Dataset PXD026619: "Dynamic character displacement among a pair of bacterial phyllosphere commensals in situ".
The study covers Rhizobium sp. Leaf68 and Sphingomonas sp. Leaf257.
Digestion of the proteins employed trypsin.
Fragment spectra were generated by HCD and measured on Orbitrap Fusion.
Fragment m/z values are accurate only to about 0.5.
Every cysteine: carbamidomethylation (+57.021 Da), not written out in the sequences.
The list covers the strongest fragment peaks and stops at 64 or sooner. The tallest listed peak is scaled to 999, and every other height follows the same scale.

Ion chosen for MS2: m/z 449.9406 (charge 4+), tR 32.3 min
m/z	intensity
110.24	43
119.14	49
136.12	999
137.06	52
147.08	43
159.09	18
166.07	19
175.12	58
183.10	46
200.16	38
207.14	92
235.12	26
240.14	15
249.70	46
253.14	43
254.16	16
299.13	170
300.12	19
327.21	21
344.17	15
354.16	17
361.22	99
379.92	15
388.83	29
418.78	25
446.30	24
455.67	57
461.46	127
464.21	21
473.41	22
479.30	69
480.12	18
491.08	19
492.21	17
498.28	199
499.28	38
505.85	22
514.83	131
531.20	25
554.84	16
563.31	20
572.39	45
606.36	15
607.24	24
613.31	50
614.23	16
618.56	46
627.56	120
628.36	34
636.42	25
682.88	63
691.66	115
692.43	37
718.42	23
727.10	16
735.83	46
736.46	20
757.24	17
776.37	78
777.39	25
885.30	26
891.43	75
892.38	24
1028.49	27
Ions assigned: 110.24: immonium H, 136.12: immonium Y, 159.09: immonium W, 175.12: y(1), 249.70: y(3)++, 299.13: a(2), 327.21: b(2), 361.22: y(2), 388.83: y(5)++, 446.30: y(6)++, 498.28: y(3), 499.28: y(3) isotope, 514.83: y(7)++, 572.39: y(8)++, 613.31: y(4), 614.23: y(4) isotope, 627.56: y(9)-H2O++, 691.66: y(10)-H2O++ or y(10)-NH3++, 735.83: y(11)++, 776.37: y(5), 777.39: y(5) isotope, 891.43: y(6), 892.38: y(6) isotope, 1028.49: y(7)
Interpretation: YYAQQDHDYN[+0.9840]HWR - 99%
Chemical formula: C81H101N23O25 | Theoretical neutral mass: 1795.7339 Da | Error: -0.3 ppm | Explained intensity: 66% | Cleavages seen: 9 of 12 | Precursor neutral mass: 1795.733 Da